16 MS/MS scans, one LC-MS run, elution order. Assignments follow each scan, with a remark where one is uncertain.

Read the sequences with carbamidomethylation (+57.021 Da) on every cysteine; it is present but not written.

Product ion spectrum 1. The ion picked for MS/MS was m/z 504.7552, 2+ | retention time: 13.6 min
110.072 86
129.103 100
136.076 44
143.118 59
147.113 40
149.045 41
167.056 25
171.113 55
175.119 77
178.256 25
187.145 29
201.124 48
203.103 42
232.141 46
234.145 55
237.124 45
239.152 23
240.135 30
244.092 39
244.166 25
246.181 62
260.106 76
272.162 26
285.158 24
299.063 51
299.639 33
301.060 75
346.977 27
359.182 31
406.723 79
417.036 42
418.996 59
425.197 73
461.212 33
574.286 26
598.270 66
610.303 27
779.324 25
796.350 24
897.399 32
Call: VATYDQKPS
Confidence in the match: 55%
Other contenders: -
Fragment assignments: 136.08 Y immonium, 143.12 a2, 171.11 b2, 203.10 y2, 244.17 a3, 272.16 b3, 574.29 y5

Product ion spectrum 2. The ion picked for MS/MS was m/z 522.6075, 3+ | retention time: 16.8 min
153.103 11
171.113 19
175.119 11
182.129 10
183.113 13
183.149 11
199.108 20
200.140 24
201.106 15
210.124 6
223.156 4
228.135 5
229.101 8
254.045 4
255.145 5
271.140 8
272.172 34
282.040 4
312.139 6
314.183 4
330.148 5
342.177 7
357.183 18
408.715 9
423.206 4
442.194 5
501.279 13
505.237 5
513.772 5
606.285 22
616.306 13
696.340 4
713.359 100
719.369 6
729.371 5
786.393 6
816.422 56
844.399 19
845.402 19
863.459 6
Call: HIVESHGGSISVTSR
Confidence in the match: 25%
Other contenders: -
Fragment assignments: 175.12 y1, 223.16 a2, 696.34 b14^2, 863.46 y9

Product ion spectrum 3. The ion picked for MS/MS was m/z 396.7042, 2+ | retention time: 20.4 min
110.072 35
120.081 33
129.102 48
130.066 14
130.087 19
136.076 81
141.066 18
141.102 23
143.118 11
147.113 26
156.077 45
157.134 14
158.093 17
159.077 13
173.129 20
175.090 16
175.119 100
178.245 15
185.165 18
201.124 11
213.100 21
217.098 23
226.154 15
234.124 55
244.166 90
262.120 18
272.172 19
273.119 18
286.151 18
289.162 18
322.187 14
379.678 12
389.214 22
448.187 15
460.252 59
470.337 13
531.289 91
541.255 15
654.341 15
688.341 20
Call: NFAAVDR
Confidence in the match: 95%
Other contenders: -
Modified residues: none
Fragment assignments: 120.08 F immonium, 158.09 y1-NH3, 175.12 y1, 234.12 a2, 262.12 b2, 273.12 y2-NH3, 389.21 y3, 460.25 y4, 531.29 y5

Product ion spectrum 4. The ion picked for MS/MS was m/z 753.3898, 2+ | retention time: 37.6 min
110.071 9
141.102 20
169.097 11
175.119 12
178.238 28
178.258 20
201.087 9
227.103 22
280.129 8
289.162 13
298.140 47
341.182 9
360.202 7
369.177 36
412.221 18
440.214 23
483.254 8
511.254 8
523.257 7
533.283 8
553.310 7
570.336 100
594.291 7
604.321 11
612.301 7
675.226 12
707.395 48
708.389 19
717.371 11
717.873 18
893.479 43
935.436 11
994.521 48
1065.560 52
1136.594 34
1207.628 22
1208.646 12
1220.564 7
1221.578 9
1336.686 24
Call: APEAAATWHPLAGGR as its M+1 isotope
Confidence in the match: 99%
Other contenders: -
Modified residues: none
Fragment assignments: 110.07 H immonium, 141.10 a2, 169.10 b2, 175.12 y1, 201.09 int EA, 227.10 int PE, 280.13 b3-H2O, 289.16 y3, 298.14 b3, 341.18 a4, 360.20 y4, 369.18 b4, 412.22 a5, 440.21 b5, 483.25 a6, 511.25 b6, 533.28 y10^2, 553.31 y6-NH3, 570.34 y6, 594.29 b7-H2O, 604.32 y12^2, 612.30 b7, 707.40 y7, 717.37 y14^2, 717.87 y14^2 13C, 893.48 y8, 935.44 b9, 994.52 y9, 1065.56 y10, 1136.59 y11, 1207.63 y12, 1336.69 y13

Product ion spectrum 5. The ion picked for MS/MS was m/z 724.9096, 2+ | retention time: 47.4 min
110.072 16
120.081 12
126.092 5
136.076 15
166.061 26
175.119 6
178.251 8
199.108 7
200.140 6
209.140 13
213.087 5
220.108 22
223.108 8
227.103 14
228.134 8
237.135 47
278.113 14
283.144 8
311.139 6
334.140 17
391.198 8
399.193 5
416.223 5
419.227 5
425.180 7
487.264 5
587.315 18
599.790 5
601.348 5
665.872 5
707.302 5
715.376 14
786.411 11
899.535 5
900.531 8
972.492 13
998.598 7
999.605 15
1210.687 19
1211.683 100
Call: VHPDVSLVIAPGSR as its M+2 isotope
Confidence in the match: 90%
Other contenders: -
Modified residues: none
Fragment assignments: 110.07 H immonium, 175.12 y1, 209.14 a2, 237.14 b2, 399.19 y4-NH3, 416.22 y4, 487.26 y5, 665.87 y13-NH3^2, 899.54 y9, 900.53 y9 13C, 998.60 y10, 999.61 y10 13C, 1210.69 y12, 1211.68 y12 13C

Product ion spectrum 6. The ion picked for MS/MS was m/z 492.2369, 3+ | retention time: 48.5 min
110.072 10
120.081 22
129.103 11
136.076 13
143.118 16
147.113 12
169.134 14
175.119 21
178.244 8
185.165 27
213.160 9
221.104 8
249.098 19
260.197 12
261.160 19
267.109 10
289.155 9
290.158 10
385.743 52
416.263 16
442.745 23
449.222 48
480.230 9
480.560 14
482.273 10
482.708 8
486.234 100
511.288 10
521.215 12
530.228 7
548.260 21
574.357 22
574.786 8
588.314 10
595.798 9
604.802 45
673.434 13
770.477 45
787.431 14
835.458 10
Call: EHLIEQVGDQLR plus a calcium ion in place of two protons (+37.947 Da), site not determined
Confidence in the match: 30%
Other contenders: -
Fragment assignments: 110.07 H immonium, 175.12 y1, 249.10 b2-H2O, 267.11 b2, 416.26 y3, 449.22 y11^3, 482.71 y8-H2O^2, 486.23 prec-H2O^3, 530.23 b9^2, 548.26 y9^2, 588.31 y5, 595.80 y10-H2O^2, 604.80 y10^2

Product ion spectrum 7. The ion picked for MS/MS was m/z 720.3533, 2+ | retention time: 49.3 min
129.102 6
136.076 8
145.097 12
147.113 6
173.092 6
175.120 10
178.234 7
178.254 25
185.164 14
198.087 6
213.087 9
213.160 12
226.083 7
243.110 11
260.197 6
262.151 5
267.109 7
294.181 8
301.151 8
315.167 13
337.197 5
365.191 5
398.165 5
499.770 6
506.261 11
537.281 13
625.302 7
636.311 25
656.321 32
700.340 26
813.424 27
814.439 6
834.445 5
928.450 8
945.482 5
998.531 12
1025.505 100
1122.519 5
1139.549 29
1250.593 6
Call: TAQNPDIYFQSR
Confidence in the match: 99%
Other contenders: -
Modified residues: none
Fragment assignments: 136.08 Y immonium, 145.10 a2, 173.09 b2, 175.12 y1, 213.09 int PD, 243.11 int QN, 262.15 y2, 301.15 b3, 398.17 b4-NH3, 537.28 y4, 625.30 y10-H2O^2, 700.34 y5, 813.42 y6, 928.45 y7, 1025.51 y8, 1122.52 y9-NH3, 1139.55 y9, 1250.59 y10-NH3

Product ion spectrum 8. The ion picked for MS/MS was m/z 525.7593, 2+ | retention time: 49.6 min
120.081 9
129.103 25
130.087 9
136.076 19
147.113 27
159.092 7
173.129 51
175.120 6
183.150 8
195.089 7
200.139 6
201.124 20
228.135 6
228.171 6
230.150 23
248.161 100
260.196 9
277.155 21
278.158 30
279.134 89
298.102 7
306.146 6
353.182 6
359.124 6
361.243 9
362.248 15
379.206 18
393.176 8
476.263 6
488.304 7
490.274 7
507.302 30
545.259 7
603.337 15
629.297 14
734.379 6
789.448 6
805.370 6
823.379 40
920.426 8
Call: TVESAGINPY
Confidence in the match: 70%
Other contenders: -
Fragment assignments: 136.08 Y immonium, 173.13 a2, 201.12 b2, 279.13 y2, 393.18 y3, 545.26 b6

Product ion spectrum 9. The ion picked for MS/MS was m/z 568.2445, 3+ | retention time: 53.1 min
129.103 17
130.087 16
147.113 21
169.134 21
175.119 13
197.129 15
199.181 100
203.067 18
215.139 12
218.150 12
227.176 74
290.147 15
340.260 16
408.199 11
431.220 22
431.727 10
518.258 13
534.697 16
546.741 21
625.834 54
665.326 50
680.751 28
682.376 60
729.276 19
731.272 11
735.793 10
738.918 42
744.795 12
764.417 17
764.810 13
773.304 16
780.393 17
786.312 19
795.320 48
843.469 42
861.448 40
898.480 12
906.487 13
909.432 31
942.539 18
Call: ITEYYTSGDYEPVK, carrying a calcium ion in place of two protons (+37.947 Da) at an undetermined site
Confidence in the match: 40%
Other contenders: -
Fragment assignments: 129.10 y1-H2O, 130.09 y1-NH3, 147.11 y1, 197.13 b2-H2O, 215.14 b2, 735.79 y12-H2O^2, 744.80 y12^2, 786.31 y13-H2O^2, 795.32 y13^2

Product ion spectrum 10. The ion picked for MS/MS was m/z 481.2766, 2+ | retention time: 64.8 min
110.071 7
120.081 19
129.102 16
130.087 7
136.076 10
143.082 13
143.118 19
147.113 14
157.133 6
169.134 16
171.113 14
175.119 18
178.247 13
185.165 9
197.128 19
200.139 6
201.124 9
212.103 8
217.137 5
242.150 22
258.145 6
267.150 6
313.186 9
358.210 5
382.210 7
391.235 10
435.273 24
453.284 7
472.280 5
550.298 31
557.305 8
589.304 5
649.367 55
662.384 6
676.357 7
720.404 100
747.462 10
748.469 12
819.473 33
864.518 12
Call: AAVAVDLFR
Confidence in the match: 99%
Other contenders: -
Modified residues: none
Fragment assignments: 120.08 F immonium, 143.08 b2, 143.12 int AV-CO, 171.11 int AV, 175.12 y1, 242.15 b3, 313.19 b4, 435.27 y3, 550.30 y4, 649.37 y5, 720.40 y6, 819.47 y7

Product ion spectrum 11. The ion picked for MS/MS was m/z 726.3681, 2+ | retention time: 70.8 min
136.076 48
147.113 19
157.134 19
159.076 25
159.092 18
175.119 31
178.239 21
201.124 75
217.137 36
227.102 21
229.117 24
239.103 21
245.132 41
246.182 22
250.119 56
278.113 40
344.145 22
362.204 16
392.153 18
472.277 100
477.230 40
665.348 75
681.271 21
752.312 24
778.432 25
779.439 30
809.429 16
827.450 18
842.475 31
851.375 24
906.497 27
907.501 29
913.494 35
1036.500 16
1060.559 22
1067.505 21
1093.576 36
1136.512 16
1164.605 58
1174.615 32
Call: NYNFAEQLPEVK
Confidence in the match: 90%
Other contenders: -
Modified residues: none
Fragment assignments: 136.08 Y immonium, 147.11 y1, 246.18 y2, 250.12 a2, 278.11 b2, 392.15 b3, 472.28 y4, 842.48 y7, 913.49 y8, 1060.56 y9, 1174.62 y10

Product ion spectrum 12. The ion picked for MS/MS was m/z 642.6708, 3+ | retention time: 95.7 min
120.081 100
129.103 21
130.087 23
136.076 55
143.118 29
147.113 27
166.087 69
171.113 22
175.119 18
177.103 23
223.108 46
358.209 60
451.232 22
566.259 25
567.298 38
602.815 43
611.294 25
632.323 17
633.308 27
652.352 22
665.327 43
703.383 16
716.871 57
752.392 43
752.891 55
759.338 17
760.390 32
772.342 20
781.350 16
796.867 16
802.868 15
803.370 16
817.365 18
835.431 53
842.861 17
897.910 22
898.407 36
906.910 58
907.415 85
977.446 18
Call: AVLNFGHTVGHAVEAVTGF
Confidence in the match: 90%
Other contenders: -
Modified residues: none
Fragment assignments: 120.08 F immonium, 143.12 a2, 166.09 y1, 171.11 b2, 223.11 y2, 567.30 b11^2, 602.82 b12^2, 652.35 b13^2, 716.87 b14^2, 752.39 b15^2, 752.89 b15^2 13C

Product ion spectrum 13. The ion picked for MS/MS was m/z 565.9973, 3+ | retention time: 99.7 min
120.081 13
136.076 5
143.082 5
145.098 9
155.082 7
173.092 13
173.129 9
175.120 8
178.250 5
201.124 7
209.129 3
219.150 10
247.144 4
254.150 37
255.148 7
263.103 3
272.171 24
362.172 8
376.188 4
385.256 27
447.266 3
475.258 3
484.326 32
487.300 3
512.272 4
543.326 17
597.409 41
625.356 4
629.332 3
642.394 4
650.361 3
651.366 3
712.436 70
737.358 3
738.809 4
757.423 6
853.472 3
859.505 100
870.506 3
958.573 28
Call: VTPATLEIIDVPGLTR as its M+1 isotope
Confidence in the match: 90%
Other contenders: -
Modified residues: none
Fragment assignments: 173.13 a2, 175.12 y1, 201.12 b2, 543.33 y5, 642.39 y6, 757.42 y7, 853.47 y8-NH3, 870.51 y8

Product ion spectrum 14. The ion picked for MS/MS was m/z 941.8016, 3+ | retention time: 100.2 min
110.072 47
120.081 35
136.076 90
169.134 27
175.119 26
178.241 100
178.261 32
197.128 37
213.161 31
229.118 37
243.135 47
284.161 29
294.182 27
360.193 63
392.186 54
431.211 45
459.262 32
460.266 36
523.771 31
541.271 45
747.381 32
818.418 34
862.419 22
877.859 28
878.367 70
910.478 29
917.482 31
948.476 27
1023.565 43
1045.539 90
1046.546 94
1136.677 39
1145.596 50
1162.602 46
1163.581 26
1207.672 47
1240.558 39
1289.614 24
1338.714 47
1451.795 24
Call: VAEPHGGK(ac)VEVLEFDEPSYTGFVFK
Confidence in the match: 40%
Other contenders: -
Fragment assignments: 110.07 H immonium, 120.08 F immonium, 136.08 Y immonium, 197.13 y3^2, 294.18 y2, 523.77 b10^2, 818.42 b8, 917.48 b9, 948.48 y8, 1045.54 y9, 1046.55 b10, 1145.60 b11, 1289.61 y11

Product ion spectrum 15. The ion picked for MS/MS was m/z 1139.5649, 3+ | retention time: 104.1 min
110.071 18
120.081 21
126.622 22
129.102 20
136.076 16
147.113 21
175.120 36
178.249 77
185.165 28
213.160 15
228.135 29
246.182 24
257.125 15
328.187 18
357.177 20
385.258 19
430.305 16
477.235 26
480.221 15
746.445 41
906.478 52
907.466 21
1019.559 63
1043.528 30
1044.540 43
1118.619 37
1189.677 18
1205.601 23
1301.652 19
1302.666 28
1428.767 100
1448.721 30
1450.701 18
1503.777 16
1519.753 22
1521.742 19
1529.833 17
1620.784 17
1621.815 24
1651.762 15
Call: AGVIETTFKEETETDLFGEQAVLCGGTTALVK as its M+2 isotope
Confidence in the match: 80%
Other contenders: AGVIETTFKEETETDLFGEQ(deam)AVLCGGTTALVK as its M+1 isotope (5%)
A deamidated peptide is hard to tell from a heavier isotope of the unmodified one.
Fragment assignments under the best match: 120.08 F immonium, 129.10 y1-H2O, 147.11 y1, 185.17 int VI-CO, 213.16 int VI, 228.14 b3, 246.18 y2, 430.31 y4, 477.24 int TDLF, 746.45 y8, 906.48 y9, 1019.56 y10, 1118.62 y11, 1189.68 y12, 1205.60 b11, 1428.77 y14-H2O, 1503.78 y15, 1651.76 b15

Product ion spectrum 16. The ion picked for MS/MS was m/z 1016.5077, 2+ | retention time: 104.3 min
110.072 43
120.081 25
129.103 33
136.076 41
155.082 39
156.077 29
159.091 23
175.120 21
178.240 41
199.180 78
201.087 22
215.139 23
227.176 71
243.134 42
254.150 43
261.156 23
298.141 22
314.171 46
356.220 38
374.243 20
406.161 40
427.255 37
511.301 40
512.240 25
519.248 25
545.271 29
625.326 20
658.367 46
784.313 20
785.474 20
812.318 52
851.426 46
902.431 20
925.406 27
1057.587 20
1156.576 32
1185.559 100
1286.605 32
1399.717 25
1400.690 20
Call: FAPGVYGAIFASPEIGVEAH
Confidence in the match: 65%
Other contenders: -
Fragment assignments: 110.07 H immonium, 120.08 F immonium, 136.08 Y immonium, 156.08 y1, 512.24 y5, 625.33 y6, 851.43 y8, 1156.58 y11

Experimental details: The sample originates from Moorella thermoacetica ATCC 39073. Sample conditions: strain: ATCC 39073. Digestion enzyme: trypsin. Data were collected with HCD fragmentation on Orbitrap Fusion Lumos.